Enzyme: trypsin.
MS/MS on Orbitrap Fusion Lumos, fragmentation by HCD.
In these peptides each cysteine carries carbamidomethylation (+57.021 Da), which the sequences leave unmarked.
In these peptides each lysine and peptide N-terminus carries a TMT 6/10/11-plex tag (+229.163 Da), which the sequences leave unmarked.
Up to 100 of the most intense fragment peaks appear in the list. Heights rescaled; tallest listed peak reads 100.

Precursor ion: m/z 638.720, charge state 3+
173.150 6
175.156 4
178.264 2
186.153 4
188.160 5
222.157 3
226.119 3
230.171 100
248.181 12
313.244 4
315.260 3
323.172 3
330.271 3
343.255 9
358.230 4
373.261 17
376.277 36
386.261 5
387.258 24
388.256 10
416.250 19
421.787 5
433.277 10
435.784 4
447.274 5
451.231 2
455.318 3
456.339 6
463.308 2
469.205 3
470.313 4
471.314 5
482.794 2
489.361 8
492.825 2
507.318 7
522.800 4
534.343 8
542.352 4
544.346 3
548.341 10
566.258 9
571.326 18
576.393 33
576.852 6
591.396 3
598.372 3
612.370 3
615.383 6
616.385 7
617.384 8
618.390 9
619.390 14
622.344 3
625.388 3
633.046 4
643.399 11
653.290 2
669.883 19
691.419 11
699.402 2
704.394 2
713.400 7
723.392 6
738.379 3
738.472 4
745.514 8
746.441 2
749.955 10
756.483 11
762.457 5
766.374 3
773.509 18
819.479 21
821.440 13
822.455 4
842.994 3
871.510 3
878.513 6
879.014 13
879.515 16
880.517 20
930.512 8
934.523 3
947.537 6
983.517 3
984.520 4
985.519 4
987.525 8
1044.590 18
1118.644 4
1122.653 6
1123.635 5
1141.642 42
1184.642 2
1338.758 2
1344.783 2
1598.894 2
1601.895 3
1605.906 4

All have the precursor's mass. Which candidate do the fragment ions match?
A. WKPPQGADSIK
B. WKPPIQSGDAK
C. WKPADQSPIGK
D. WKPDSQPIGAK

Candidate A. Matched b and y ions stand at 22 for A, 11 for B, 10 for C and 10 for D.

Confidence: confident, 99%
Assigned peaks: 376.28 -> y1 +K, 489.36 -> y2 +I, 576.39 -> y3 +S, 691.42 -> y4 +D, 762.46 -> y5 +A, 819.48 -> y6 +G, 947.54 -> y7 +Q, 1044.59 -> y8 +P, 522.80 -> y8^2, 1141.64 -> y9 +P, 571.33 -> y9^2, 749.96 -> y10^2 +K, 416.25 -> b1 +W, 773.51 -> b2 +K, 387.26 -> b2^2, 435.78 -> b3^2 +P, 548.34 -> b5^2 +PQ, 576.85 -> b6^2 +G, 612.37 -> b7^2 +A, 1338.76 -> b8 +D, 669.88 -> b8^2, 713.40 -> b9^2 +S, 930.51 -> y7-NH3, 1123.64 -> y9-H2O, 756.48 -> b2-NH3, 704.39 -> b9-H2O^2, 388.26 -> a1, 745.51 -> a2, 633.05 -> precursor-NH3^3, 226.12 -> internal-PQ, 323.17 -> internal-PPQ, 451.23 -> internal-PPQGA, 455.32 -> internal-KP, 469.21 -> internal-PQGAD, 566.26 -> internal-PPQGAD, 230.17 -> cleaved tag